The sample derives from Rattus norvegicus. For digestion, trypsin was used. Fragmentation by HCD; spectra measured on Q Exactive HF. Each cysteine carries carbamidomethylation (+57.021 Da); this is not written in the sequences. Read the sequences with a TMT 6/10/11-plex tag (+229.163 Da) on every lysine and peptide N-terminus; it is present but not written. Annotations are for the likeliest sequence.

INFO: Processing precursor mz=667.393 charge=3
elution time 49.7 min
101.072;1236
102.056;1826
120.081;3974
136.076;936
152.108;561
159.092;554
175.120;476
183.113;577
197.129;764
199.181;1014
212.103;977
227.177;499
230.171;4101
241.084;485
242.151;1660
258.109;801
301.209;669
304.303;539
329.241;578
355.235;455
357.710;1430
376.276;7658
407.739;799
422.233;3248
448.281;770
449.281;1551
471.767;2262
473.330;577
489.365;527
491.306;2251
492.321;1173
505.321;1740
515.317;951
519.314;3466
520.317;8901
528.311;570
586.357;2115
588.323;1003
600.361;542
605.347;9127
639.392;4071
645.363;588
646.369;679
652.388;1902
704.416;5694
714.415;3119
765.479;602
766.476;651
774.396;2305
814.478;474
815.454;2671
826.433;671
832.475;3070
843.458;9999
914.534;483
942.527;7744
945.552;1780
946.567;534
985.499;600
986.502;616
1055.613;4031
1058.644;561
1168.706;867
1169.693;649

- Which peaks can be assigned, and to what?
  101.07 = Imm-Q | 102.06 = Imm-E | 159.09 = Imm-W | 199.18 = LL-28 internal | 227.18 = LL internal | 230.17 = intact tag | 242.15 = LQ internal | 258.11 = QE internal | 329.24 = b1 | 355.24 = LLQ internal | 376.28 = y1 | 407.74 = y5-18^2 | 491.31 = y2 | 515.32 = b2 | 586.36 = b3 | 588.32 = y3-17 | 605.35 = y3 | 704.42 = y4 | 714.42 = b4 | 815.45 = y5-17 | 826.43 = b5-17 | 832.48 = y5 | 843.46 = b5 | 914.53 = a6 | 942.53 = b6 | 945.55 = y6 | 1055.61 = b7 | 1058.64 = y7 | 1168.71 = b8

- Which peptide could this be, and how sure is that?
  VWAQEVLLQVNDK
P(correct): 99%